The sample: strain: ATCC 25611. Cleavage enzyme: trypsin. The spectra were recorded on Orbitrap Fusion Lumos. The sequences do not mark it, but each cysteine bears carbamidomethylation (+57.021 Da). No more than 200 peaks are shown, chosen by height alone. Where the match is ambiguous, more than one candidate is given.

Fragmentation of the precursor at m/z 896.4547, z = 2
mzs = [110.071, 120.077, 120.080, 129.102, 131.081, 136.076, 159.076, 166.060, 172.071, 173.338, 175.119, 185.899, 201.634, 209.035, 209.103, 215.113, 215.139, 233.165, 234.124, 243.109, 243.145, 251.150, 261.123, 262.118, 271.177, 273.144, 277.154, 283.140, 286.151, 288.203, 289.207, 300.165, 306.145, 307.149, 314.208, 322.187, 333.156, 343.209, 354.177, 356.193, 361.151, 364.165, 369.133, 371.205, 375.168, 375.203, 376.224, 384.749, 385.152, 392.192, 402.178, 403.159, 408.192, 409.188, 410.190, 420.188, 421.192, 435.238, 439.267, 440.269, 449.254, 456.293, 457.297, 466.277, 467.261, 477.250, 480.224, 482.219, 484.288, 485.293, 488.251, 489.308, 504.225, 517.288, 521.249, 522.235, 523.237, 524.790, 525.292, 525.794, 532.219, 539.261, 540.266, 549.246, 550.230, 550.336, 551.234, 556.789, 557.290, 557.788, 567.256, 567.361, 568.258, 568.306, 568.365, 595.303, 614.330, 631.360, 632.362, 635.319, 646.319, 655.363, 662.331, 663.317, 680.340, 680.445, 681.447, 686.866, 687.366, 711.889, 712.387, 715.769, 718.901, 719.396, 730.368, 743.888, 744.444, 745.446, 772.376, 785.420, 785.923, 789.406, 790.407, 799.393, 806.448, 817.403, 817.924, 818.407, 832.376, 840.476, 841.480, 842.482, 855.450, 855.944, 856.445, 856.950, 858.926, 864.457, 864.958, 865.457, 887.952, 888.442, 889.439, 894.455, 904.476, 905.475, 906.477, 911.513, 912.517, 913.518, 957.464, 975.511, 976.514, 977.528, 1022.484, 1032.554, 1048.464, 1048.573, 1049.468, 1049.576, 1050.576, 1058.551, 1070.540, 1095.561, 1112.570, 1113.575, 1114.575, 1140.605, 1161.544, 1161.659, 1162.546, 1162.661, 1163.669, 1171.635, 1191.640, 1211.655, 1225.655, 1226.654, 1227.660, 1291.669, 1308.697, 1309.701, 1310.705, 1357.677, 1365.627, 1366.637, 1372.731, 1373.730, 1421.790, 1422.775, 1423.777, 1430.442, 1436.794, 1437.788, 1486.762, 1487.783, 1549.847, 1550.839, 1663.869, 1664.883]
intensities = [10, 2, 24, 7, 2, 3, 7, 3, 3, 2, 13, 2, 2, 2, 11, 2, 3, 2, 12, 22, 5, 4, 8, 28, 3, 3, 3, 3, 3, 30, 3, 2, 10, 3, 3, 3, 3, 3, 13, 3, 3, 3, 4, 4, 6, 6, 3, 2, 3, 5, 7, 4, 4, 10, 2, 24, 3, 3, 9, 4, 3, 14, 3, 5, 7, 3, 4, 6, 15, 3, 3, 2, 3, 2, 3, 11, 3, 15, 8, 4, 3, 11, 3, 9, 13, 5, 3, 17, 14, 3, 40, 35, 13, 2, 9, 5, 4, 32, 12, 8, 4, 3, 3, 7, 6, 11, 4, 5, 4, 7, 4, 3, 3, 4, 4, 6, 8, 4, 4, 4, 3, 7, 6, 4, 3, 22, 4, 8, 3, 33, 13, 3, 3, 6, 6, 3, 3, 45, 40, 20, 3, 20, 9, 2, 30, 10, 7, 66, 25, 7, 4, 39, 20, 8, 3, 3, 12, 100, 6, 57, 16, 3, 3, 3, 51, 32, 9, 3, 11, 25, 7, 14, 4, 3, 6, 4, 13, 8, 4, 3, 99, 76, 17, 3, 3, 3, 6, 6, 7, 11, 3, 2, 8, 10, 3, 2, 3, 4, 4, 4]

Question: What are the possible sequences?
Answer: SAFNFIHACIPVM(ox)LR [confident, 99%]

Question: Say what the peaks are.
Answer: H immonium = 110.071, F immonium = 120.080, a(2) = 131.081, b(2) = 159.076, y(1) = 175.119, y(2)-NH3 = 271.177, y(2) = 288.203, y(2) 13C = 289.207, b(3) = 306.145, b(3) 13C = 307.149, internal IHA = 322.187, internal AFN = 333.156, internal HAC = 369.133, internal NFI = 375.203, a(4) = 392.192, b(4)-H2O = 402.178, b(4)-NH3 = 403.159, internal FNF = 409.188, internal FNF 13C = 410.190, b(4) = 420.188, b(4) 13C = 421.192, y(3) = 435.238, internal AFNF = 480.224, internal IHAC = 482.219, y(9)-CH4SO²⁺ = 524.790, y(9)-CH4SO²⁺ 13C = 525.292, y(9)-CH4SO²⁺ 13C2 = 525.794, a(5) = 539.261, a(5) 13C = 540.266, b(5)-H2O = 549.246, b(5)-NH3 = 550.230, b(5)-NH3 13C = 551.234, y(9)²⁺ = 556.789, y(9)²⁺ 13C = 557.290, y(9)²⁺ 13C2 = 557.788, b(5) = 567.256, y(5)-CH4SO = 567.361, b(5) 13C = 568.258, y(5)-CH4SO 13C = 568.365, y(5)-NH3 = 614.330, y(5) = 631.360, y(5) 13C = 632.362, b(6)-H2O = 662.331, b(6)-NH3 = 663.317, b(6) = 680.340, y(6)-CH4SO = 680.445, y(6)-CH4SO 13C = 681.447, y(11)²⁺ = 686.866, y(11)²⁺ 13C = 687.366, y(12)-CH4SO²⁺ = 711.889, y(12)-CH4SO²⁺ 13C = 712.387, y(12)²⁺ = 743.888, y(6) = 744.444, y(6) 13C = 745.446, a(7) = 789.406, a(7) 13C = 790.407, b(7)-H2O = 799.393, b(7) = 817.403, b(7) 13C = 818.407, y(7)-CH4SO = 840.476, y(7)-CH4SO 13C = 841.480, y(7)-CH4SO 13C2 = 842.482, precursor-CH4SO²⁺ = 864.457, precursor-CH4SO²⁺ 13C = 864.958, precursor-CH4SO²⁺ 13C2 = 865.457, b(8) = 888.442, b(8) 13C = 889.439, y(7) = 904.476, y(7) 13C = 905.475, y(7) 13C2 = 906.477, y(8)-CH4SO = 911.513, y(8)-CH4SO 13C = 912.517, y(8)-CH4SO 13C2 = 913.518, y(8) = 975.511, y(8) 13C = 976.514, b(9) = 1048.464, y(9)-CH4SO = 1048.573, b(9) 13C = 1049.468, y(9)-CH4SO 13C = 1049.576, y(9)-CH4SO 13C2 = 1050.576, y(9) = 1112.570, y(9) 13C = 1113.575, y(9) 13C2 = 1114.575, b(10) = 1161.544, y(10)-CH4SO = 1161.659, b(10) 13C = 1162.546, y(10)-CH4SO 13C = 1162.661, y(10)-CH4SO 13C2 = 1163.669, y(10) = 1225.655, y(10) 13C = 1226.654, y(10) 13C2 = 1227.660, b(12) = 1357.677, y(11) = 1372.731, y(11) 13C = 1373.730, y(12)-CH4SO = 1422.775, y(12)-CH4SO 13C = 1423.777, y(12) = 1486.762
Apparently also in the isolation window: KNGAIPAYSNLIFDLR (2+, m/z 896.49): b(2) = 243.145, b(3) = 300.165, b(4) = 371.205, b(5) = 484.288, y(9) = 1140.605, y(11) = 1308.697, y(14) = 1549.847